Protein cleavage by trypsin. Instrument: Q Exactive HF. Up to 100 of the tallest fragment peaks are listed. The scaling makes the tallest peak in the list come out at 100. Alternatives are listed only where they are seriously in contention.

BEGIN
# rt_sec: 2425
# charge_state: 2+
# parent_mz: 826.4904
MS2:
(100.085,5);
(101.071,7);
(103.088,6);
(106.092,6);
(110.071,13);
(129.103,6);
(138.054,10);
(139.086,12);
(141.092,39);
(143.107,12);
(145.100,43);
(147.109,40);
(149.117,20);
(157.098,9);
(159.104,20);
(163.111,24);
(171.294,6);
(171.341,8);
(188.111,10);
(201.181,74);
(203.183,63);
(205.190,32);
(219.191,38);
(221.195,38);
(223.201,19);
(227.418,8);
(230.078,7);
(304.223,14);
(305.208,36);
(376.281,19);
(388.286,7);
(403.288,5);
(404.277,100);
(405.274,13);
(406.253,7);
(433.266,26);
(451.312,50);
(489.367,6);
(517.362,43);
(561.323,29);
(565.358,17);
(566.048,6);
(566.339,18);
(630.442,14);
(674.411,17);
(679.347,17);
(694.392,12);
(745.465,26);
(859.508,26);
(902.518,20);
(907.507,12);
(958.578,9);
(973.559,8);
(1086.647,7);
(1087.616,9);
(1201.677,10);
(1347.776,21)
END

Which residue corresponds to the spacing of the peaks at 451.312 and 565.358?
The peaks are 114.046 apart, matching asparagine (N) with residue mass 114.043.

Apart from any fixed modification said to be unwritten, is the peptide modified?
Yes. On the peptide: an iTRAQ 8-plex tag on the N-terminus and an iTRAQ 8-plex tag on K9.

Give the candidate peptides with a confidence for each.
(itraq8)-VLLDNVENK(itraq8) (99%)

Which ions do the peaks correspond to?
451.312	y1
565.358	y2
694.392	y3
907.507	y5
404.277	b1
517.362	b2
630.442	b3
745.465	b4
859.508	b5
958.578	b6
1087.616	b7
376.281	a1
489.367	a2
305.208	whole tag

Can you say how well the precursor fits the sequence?
The error is -6.3 ppm relative to the theoretical m/z of 826.4956.

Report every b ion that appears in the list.
b1, b2, b3, b4, b5, b6 and b7.

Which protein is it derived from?
Ubiquitin carboxyl-terminal hydrolase 7 (USP7, A0A452FY23), residues 303 to 311 (shared; other genes: 2).